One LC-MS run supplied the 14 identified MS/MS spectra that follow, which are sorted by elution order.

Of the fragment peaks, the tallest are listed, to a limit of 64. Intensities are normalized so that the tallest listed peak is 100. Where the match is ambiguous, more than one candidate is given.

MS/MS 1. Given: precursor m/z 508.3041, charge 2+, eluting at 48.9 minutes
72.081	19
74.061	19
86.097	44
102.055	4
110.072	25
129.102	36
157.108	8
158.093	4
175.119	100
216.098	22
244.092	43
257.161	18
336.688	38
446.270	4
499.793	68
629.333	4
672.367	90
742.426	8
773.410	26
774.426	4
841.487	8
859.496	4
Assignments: 175.119 (y1), 859.496 (y8), 629.333 (b6), 742.426 (b7), 841.487 (b8), 157.108 (y1-H2O), 158.093 (y1-NH3), 257.161 (y2-NH3), 499.793 (p-NH3^2+), 72.081 (V immonium), 74.061 (T immonium), 86.097 (L/I immonium)
Match: RSTVANIVR
Assignment confidence: 98%

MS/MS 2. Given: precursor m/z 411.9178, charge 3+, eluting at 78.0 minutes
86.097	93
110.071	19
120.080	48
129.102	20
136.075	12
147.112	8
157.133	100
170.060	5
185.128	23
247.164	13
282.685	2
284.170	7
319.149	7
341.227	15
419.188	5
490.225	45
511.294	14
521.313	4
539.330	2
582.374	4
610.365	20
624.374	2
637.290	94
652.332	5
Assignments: 147.112 (y1), 284.170 (y2), 511.294 (y4), 624.374 (y5), 341.227 (b3), 539.330 (b5), 610.365 (b6), 129.102 (y1-H2O), 521.313 (b5-H2O), 86.097 (L/I immonium), 110.071 (H immonium)
Match: ARLPTAINLHK
Assignment confidence: 99%

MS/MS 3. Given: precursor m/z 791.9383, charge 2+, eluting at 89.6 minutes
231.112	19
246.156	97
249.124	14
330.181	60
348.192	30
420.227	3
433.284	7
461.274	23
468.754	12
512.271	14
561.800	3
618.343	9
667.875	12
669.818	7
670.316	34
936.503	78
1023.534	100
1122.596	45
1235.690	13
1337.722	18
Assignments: 246.156 (y2), 420.227 (y7^2+), 936.503 (y8), 468.754 (y8^2+), 1023.534 (y9), 512.271 (y9^2+), 1122.596 (y10), 561.800 (y10^2+), 1235.690 (y11), 618.343 (y11^2+), 667.875 (y12^2+), 249.124 (b2), 348.192 (b3), 461.274 (b4), 1337.722 (b12), 231.112 (b2-H2O), 330.181 (b3-H2O), 433.284 (a4)
Match: FTVLVSPHVNKDAR
Assignment confidence: 99%

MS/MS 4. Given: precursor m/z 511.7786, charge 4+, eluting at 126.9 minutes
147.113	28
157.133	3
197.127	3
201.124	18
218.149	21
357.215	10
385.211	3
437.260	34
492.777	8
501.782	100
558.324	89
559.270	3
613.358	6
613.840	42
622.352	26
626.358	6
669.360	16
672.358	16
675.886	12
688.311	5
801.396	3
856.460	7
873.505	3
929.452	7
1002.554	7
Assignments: 147.113 (y1), 218.149 (y2), 873.505 (y8), 437.260 (y8^2+), 1002.554 (y9), 501.782 (y9^2+), 558.324 (y10^2+), 622.352 (y11^2+), 357.215 (b3), 672.358 (b6), 801.396 (b7), 929.452 (b8), 201.124 (y2-NH3), 492.777 (y9-H2O^2+), 613.840 (y11-NH3^2+)
Match: IKDLSDEQIETLRGEVAK
Assignment confidence: 90%

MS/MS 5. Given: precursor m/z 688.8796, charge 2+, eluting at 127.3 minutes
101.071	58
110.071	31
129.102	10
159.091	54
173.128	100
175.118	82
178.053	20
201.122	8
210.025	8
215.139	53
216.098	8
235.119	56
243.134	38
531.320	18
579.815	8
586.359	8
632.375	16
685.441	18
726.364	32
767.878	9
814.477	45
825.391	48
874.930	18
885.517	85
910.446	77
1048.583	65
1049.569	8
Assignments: 175.118 (y1), 586.359 (y5), 685.441 (y6), 814.477 (y7), 885.517 (y8), 1048.583 (y9), 201.122 (b2), 579.815 (y10-H2O^2+), 173.128 (a2), 216.098 (SQ internal), 101.071 (Q immonium)
Match: LSQYAEVQLVAR
Assignment confidence: 99%

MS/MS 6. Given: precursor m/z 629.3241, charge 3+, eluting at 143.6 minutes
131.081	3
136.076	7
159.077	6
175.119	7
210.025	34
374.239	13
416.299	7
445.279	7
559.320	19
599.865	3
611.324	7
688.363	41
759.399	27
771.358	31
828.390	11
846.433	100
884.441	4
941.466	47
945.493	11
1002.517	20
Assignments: 374.239 (y4), 445.279 (y5), 559.320 (y6), 688.363 (y7), 759.399 (y8), 846.433 (y9), 945.493 (y10), 1002.517 (y11), 611.324 (b6), 771.358 (b7), 884.441 (b8), 941.466 (b9), 131.081 (SA-CO internal), 159.077 (SA internal)
Match: GVGHFLC[Carbamidomethyl]IGVSAENAGAVK
Assignment confidence: 99%

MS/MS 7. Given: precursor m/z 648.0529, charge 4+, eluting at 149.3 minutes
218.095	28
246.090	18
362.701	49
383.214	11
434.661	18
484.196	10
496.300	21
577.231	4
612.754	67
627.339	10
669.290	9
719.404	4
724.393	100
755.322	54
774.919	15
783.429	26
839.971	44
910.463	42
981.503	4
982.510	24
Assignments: 383.214 (y3), 496.300 (y4), 627.339 (y5), 724.393 (y6), 362.701 (y6^2+), 910.463 (y8), 981.503 (y9), 434.661 (b7^2+), 484.196 (b8^2+), 577.231 (b9^2+), 612.754 (b10^2+), 669.290 (b11^2+), 755.322 (b13^2+)
Match: C[Carbamidomethyl]HTSMHNVWAIGDVAGEPMLAHR
Assignment confidence: 99%

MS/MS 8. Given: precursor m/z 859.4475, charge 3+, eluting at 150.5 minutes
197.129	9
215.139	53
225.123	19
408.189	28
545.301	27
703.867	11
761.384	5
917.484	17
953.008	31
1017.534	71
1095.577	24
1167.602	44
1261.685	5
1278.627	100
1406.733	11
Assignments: 545.301 (y5), 761.384 (y7), 1278.627 (y12), 1406.733 (y13), 703.867 (y13^2+), 917.484 (y17^2+), 953.008 (y18^2+), 1017.534 (y19^2+), 1095.577 (y21^2+), 1167.602 (y23^2+), 225.123 (b2-H2O), 215.139 (a2)
Match: ELGSGVEASIQVKPSYGLTDGEIAR
Assignment confidence: 90%

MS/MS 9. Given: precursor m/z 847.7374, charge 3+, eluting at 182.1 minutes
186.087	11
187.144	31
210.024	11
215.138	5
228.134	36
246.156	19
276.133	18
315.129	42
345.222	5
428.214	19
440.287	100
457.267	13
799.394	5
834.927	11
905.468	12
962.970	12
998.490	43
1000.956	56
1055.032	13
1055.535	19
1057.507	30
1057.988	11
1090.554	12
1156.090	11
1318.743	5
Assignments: 246.156 (y2), 799.394 (y14^2+), 834.927 (y15^2+), 1000.956 (y18^2+), 1057.507 (y19^2+), 186.087 (b2), 315.129 (b3), 428.214 (b4)
Match: ANELIGC[Carbamidomethyl]DAPIEHYAVQGLEDAR
Assignment confidence: 90%

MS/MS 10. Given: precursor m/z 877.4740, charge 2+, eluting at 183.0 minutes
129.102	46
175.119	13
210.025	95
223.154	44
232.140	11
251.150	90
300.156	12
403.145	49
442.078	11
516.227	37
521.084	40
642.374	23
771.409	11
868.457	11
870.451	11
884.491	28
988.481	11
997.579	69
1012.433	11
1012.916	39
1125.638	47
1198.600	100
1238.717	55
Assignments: 642.374 (y6), 771.409 (y7), 884.491 (y8), 997.579 (y9), 1125.638 (y10), 1238.717 (y11), 403.145 (b4), 516.227 (b5), 870.451 (b8), 129.102 (y1-H2O), 868.457 (p-H2O^2+)
Match: ASDEILQLLEQGRGPK
Assignment confidence: 90%

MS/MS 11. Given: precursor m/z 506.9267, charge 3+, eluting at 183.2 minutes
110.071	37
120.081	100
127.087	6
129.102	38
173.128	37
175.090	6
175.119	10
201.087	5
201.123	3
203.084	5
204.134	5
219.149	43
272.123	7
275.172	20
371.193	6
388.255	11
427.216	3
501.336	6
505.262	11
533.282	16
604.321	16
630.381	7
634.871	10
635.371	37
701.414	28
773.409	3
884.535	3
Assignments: 204.134 (y2), 275.172 (y3), 388.255 (y4), 501.336 (y5), 630.381 (y6), 701.414 (y7), 203.084 (b2), 129.102 (y1-H2O), 175.090 (a2)
Match: AMAQGEMVAEIIAGK
Assignment confidence: 85%
Runners-up: AMAQGEMVAELIAGK [15%]
These differ only by I and L, which have the same mass.

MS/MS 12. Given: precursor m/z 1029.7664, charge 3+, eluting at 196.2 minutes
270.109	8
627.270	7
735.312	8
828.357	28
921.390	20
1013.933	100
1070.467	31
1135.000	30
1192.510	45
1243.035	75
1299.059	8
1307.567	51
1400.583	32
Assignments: 627.270 (y10^2+), 735.312 (y12^2+), 828.357 (y13^2+), 921.390 (y14^2+), 1013.933 (y16^2+), 1070.467 (y17^2+), 1135.000 (y18^2+), 1192.510 (y19^2+), 1243.035 (y20^2+), 1307.567 (y21^2+), 1400.583 (y23^2+), 1299.059 (y21-NH3^2+), 270.109 (b3-H2O)
Match: ESAGEETDELGQWWTDYQDANDSERR
Assignment confidence: 90%

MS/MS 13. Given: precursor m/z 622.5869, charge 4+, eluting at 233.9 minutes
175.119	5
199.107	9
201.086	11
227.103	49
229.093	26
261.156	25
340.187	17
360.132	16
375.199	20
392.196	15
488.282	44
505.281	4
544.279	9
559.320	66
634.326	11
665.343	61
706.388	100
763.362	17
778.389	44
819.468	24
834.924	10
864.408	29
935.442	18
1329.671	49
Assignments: 175.119 (y1), 375.199 (y3), 488.282 (y4), 559.320 (y5), 706.388 (y6), 819.468 (y7), 201.086 (b2), 544.279 (b10^2+), 1329.671 (b12), 665.343 (b12^2+), 778.389 (b14^2+), 834.924 (b15^2+), 199.107 (EP-CO internal), 227.103 (EP internal), 340.187 (LEP internal)
Match: AELHLHLEGSLEPELLFALAER
Assignment confidence: 90%

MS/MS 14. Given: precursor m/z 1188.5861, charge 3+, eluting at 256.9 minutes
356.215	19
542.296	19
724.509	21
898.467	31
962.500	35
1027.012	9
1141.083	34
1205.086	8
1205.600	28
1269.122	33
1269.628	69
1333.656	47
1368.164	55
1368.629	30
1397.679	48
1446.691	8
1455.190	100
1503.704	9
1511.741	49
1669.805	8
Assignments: 724.509 (y6), 962.500 (y17^2+), 1027.012 (y18^2+), 1205.086 (y21^2+), 1269.122 (y22^2+), 1333.656 (y23^2+), 1397.679 (y24^2+), 1455.190 (y25^2+), 356.215 (b3), 542.296 (b4), 898.467 (b7), 1511.741 (b12), 1446.691 (y25-NH3^2+), 1269.628 (y22^2+ iso1)
Match: LLEWLDQEQENLEGASFYSDSRNDLPLLLR
Assignment confidence: 90%

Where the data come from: The sample was obtained from Pseudomonas putida KT2440. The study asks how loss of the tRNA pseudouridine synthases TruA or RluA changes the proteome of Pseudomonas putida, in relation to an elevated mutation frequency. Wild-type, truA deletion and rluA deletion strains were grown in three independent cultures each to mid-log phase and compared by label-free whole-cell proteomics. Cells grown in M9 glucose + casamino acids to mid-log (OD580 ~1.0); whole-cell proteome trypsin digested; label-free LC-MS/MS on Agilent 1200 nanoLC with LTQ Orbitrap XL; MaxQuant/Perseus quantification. Cleavage enzyme: trypsin. These spectra were measured on LTQ Orbitrap XL.